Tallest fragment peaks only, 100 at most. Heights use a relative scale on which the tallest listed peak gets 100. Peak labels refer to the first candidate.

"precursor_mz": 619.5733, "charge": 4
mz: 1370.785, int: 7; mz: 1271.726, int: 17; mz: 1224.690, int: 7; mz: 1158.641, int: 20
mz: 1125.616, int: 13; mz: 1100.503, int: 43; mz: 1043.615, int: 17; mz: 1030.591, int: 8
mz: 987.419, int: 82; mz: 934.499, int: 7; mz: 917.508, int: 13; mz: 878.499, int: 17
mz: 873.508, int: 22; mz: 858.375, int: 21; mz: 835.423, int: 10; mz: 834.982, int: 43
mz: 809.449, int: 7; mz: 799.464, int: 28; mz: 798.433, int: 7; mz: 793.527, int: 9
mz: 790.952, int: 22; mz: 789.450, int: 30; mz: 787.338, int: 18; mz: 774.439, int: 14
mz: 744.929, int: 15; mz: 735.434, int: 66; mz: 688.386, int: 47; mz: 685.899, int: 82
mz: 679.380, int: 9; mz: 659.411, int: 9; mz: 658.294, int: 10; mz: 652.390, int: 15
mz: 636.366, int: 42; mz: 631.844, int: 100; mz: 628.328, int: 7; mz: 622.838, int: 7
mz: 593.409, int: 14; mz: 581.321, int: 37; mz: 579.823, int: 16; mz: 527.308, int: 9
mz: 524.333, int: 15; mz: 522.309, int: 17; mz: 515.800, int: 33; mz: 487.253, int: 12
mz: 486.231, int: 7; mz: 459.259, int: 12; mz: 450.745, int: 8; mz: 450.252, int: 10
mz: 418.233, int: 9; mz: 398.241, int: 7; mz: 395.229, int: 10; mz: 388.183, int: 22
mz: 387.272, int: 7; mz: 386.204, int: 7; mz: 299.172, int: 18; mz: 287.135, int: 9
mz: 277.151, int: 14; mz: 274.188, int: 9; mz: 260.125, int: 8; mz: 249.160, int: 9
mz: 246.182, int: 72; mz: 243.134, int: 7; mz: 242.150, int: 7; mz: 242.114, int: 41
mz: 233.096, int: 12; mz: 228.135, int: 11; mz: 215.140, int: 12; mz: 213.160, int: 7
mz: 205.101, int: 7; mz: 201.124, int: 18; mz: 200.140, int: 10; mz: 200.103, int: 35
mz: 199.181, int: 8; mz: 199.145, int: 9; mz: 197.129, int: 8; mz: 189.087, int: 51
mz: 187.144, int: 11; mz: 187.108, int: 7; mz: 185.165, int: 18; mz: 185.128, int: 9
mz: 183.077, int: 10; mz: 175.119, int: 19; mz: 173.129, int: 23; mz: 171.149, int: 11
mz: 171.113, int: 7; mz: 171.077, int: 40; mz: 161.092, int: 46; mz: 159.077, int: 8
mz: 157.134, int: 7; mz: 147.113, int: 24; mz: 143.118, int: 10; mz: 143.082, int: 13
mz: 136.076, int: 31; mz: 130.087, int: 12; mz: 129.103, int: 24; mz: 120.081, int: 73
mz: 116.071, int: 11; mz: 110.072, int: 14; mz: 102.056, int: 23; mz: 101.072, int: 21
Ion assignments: 631.844 y10^2, 987.419 b8, 120.081 imm(F), 688.386 y11^2, 1100.503 b9, 581.321 y9^2, 515.800 y8^2, 789.450 y6, 102.056 imm(E), 101.072 imm(Q), 858.375 b7, 175.119 y1, 787.338 b6, 744.929 y12^2, 652.390 y5, 524.333 y4, 110.072 imm(H), 917.508 y7, 459.259 y7^2, 658.294 b5, 395.229 y6^2, 679.380 y11-H2O^2, 274.188 y2, 1030.591 y8, 450.745 y7-NH3^2, 622.838 y10-H2O^2, 387.272 y3, 809.449 y13^2, 486.231 internal REAE
Sequences that fit:
1) [-17.0265]-QDFQREAELLTMLQHQHIVR (confidence 0.99)
Modifications: cyclisation to pyroglutamate on the N-terminus
Molecular formula: C108H171N33O32S
Monoisotopic mass: 2474.2489 Da
Precursor mass error: +6.1 ppm
Share of listed intensity explained: 36%
Bonds covered: 15 of 19
Protein match: High affinity nerve growth factor receptor (NTRK1, P04629)
Protein positions: 555-574

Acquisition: The sample was taken from Homo sapiens. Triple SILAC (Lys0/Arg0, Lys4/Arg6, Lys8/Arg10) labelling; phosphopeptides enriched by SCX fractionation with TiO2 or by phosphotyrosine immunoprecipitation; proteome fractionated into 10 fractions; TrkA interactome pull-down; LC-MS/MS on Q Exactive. Experimental condition: strain: SH-SY5Y; material: cells; genotype: tetracycline-inducible TrkA expression, induced; treatment: NGF, unstimulated control (SILAC mix); method: Q Exactive, triple SILAC labelling; extract: TrkA interactome pull-down; silac time points: 0, 5, 10 min. Proteins were digested with trypsin. Fragmentation | HCD.